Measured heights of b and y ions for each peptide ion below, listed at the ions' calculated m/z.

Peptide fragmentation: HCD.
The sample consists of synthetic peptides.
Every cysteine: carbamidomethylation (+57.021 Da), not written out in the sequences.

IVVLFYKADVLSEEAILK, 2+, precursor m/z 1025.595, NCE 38
[147.113, 16] [y1]
[213.160, 100] [b2]
[260.197, 24] [y2]
[312.228, 76] [b3]
[373.281, 6] [y3]
[425.312, 16] [b4]
[444.318, 9] [y4]
[572.381, 5] [b5]
[573.361, 5] [y5]
[702.403, 3] [y6]
[735.444, 3] [b6]
[789.435, 7] [y7]
[934.576, 4] [b8]
[1001.588, 6] [y9]
[1049.603, 8] [b9]
[1116.615, 5] [y10]
[1148.671, 6] [b10]
[1187.652, 10] [y11]
[1315.747, 6] [y12]
[1478.810, 3] [y13]

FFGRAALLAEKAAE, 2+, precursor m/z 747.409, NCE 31
[148.060, 10] [y1]
[219.098, 6] [y2]
[290.135, 4] [y3]
[382.216, 5] [b7(2+)]
[418.230, 19] [y4]
[438.758, 4] [b8(2+)]
[508.267, 4] [b4]
[538.798, 5] [b10(2+)]
[547.272, 6] [y5]
[602.846, 8] [b11(2+)]
[618.309, 6] [y6]
[638.364, 100] [b12(2+)]
[650.341, 6] [b6]
[673.883, 47] [b13(2+)]
[763.425, 21] [b7]
[876.509, 41] [b8]
[947.546, 53] [b9]
[1076.589, 97] [b10]
[1199.674, 3] [y12]
[1204.684, 16] [b11]

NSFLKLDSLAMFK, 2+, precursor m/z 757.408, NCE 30
[147.113, 41] [y1]
[202.082, 35] [b2]
[294.181, 76] [y2]
[349.151, 100] [b3]
[425.222, 29] [y3]
[462.235, 18] [b4]
[496.259, 18] [y4]
[526.794, 18] [y9(2+)]
[545.301, 18] [b10(2+)]
[590.330, 12] [b5]
[656.870, 35] [y11(2+)]
[696.375, 35] [y6]
[700.386, 24] [y12(2+)]
[703.414, 18] [b6]
[811.402, 53] [y7]
[818.441, 12] [b7]
[924.486, 94] [y8]
[1018.557, 12] [b9]
[1052.581, 94] [y9]
[1089.594, 24] [b10]
[1165.665, 53] [y10]
[1220.634, 18] [b11]
[1312.733, 18] [y11]

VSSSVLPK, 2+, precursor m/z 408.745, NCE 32
[147.113, 10] [y1]
[187.108, 17] [b2]
[244.166, 100] [y2]
[274.140, 9] [b3]
[357.250, 17] [y3]
[361.172, 12] [b4]
[456.318, 4] [y4]
[543.350, 8] [y5]
[573.324, 6] [b6]
[630.382, 30] [y6]
[717.414, 50] [y7]

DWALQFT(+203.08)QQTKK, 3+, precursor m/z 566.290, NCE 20
[302.114, 30] [b2]
[373.151, 8] [b3]
[486.235, 2] [b4]
[542.288, 2] [y7(2+)]
[606.317, 7] [y8(2+)]
[662.859, 20] [y9(2+)]
[698.378, 100] [y10(2+)]

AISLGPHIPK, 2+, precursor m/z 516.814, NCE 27
[147.113, 3] [y1]
[185.128, 38] [b2]
[244.166, 46] [y2]
[272.160, 20] [b3]
[324.695, 4] [y6(2+)]
[357.250, 9] [y3]
[381.237, 6] [y7(2+)]
[385.245, 1] [b4]
[424.753, 59] [y8(2+)]
[442.266, 2] [b5]
[481.295, 12] [y9(2+)]
[494.309, 1] [y4]
[591.361, 16] [y5]
[648.383, 43] [y6]
[676.378, 9] [b7]
[761.467, 23] [y7]
[789.462, 29] [b8]
[848.499, 100] [y8]
[886.515, 2] [b9]

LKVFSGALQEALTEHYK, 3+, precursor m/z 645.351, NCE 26
[147.113, 21] [y1]
[242.186, 51] [b2]
[310.176, 11] [y2]
[339.166, 4] [y5(2+)]
[341.255, 13] [b3]
[395.708, 2] [y6(2+)]
[408.753, 2] [b8(2+)]
[431.227, 15] [y7(2+)]
[447.235, 9] [y3]
[472.782, 2] [b9(2+)]
[488.323, 2] [b4]
[537.303, 9] [b10(2+)]
[559.777, 9] [y9(2+)]
[572.822, 9] [b11(2+)]
[576.278, 11] [y4]
[616.320, 15] [y10(2+)]
[632.377, 2] [b6]
[651.838, 4] [y11(2+)]
[677.325, 32] [y5]
[680.349, 6] [y12(2+)]
[703.414, 15] [b7]
[723.865, 21] [y13(2+)]
[790.409, 26] [y6]
[797.399, 51] [y14(2+)]
[812.938, 4] [b15(2+)]
[816.498, 13] [b8]
[846.933, 100] [y15(2+)]
[861.446, 36] [y7]
[894.470, 2] [b16(2+)]
[910.981, 6] [y16(2+)]
[944.556, 6] [b9]
[990.489, 26] [y8]
[1073.599, 4] [b10]
[1118.548, 11] [y9]
[1144.636, 4] [b11]
[1231.632, 4] [y10]
[1359.690, 2] [y12]

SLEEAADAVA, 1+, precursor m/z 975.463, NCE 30
[201.123, 60] [b2]
[330.166, 57] [b3]
[459.209, 84] [b4]
[530.246, 72] [b5]
[601.283, 51] [b6]
[716.310, 96] [b7]
[787.347, 100] [b8]

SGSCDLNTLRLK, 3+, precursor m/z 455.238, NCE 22
[145.061, 24] [b2]
[147.113, 2] [y1]
[232.093, 6] [b3]
[315.719, 3] [y5(2+)]
[372.740, 4] [y6(2+)]
[416.298, 2] [y3]
[429.282, 12] [y7(2+)]
[486.795, 16] [y8(2+)]
[507.150, 5] [b5]
[529.382, 5] [y4]
[566.811, 41] [y9(2+)]
[610.327, 100] [y10(2+)]
[630.430, 5] [y5]
[638.838, 55] [y11(2+)]
[744.473, 4] [y6]